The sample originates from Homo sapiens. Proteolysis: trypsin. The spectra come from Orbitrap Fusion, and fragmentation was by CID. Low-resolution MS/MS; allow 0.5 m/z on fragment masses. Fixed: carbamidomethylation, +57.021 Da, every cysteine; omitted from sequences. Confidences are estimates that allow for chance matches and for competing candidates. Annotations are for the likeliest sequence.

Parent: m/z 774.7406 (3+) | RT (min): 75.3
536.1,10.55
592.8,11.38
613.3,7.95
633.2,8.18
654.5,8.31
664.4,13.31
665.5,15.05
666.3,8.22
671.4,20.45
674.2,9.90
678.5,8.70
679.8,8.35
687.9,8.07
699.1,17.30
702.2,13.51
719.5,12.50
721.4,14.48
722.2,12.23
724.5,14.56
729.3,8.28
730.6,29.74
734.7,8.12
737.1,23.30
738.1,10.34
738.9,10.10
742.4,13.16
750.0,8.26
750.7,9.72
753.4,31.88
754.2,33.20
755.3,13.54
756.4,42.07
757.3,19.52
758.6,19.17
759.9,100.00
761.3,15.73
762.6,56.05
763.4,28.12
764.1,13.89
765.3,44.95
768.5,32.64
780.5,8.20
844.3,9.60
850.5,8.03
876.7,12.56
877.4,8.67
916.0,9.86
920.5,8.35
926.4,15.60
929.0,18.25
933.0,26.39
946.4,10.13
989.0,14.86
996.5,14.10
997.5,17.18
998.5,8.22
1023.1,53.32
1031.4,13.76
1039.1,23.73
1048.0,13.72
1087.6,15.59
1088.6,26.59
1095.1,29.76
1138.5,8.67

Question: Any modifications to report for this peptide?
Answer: No, none.

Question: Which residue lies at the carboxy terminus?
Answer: Lysine [K].

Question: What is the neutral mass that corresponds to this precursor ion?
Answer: Computed: 2321.200 Da. Method: (m/z − 1.00728) × 3.

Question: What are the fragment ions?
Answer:
y4+	536.1
b10++	592.8
y5+	664.4
b12++	699.1
b13++	780.5
y7+	926.4
y15++	933.0
y16++	997.5
b17++	1023.1
b18++	1088.6
y9+	1138.5

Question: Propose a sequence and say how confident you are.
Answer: LSQECPIKEVVLYVKEEMK
Probability correct: 0.99